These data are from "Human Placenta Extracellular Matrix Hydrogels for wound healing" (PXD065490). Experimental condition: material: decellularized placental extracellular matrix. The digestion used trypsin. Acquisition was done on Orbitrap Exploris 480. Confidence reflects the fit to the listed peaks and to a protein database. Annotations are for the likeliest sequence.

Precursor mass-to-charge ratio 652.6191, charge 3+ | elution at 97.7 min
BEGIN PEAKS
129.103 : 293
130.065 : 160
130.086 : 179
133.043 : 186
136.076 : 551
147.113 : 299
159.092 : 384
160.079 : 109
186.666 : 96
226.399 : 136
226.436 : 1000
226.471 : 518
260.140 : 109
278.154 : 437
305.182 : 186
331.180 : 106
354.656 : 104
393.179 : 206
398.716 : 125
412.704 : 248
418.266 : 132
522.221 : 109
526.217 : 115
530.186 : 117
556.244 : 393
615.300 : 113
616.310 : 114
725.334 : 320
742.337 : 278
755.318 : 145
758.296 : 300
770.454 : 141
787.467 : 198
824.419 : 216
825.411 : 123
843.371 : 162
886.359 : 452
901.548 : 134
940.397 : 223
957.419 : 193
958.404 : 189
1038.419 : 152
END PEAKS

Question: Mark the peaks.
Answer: y1 +K = 147.113, y2 +M = 278.154, y3 +D = 393.179, y4 +Y = 556.244, y6 +TW = 843.371, y7 +N = 957.419, b4 = 530.186, b6 +ID = 758.296, b7 +Q = 886.359, y1-H2O = 129.103, y1-NH3 = 130.086, y7-NH3 = 940.397, Imm-C(cam) = 133.043, Imm-Y = 136.076, Imm-W = 159.092

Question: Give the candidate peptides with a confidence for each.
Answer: MTC[Carbamidomethyl]HIDQLNTWYDMK
P(correct): 99%
Further peaks fit a co-eluting peptide: GRDQGPNVC[Carbamidomethyl]ALQQILGTK, charge 3, m/z 652.34; its peaks: y3 = 305.182, y4 = 418.266, b7 = 725.334, y7 = 787.467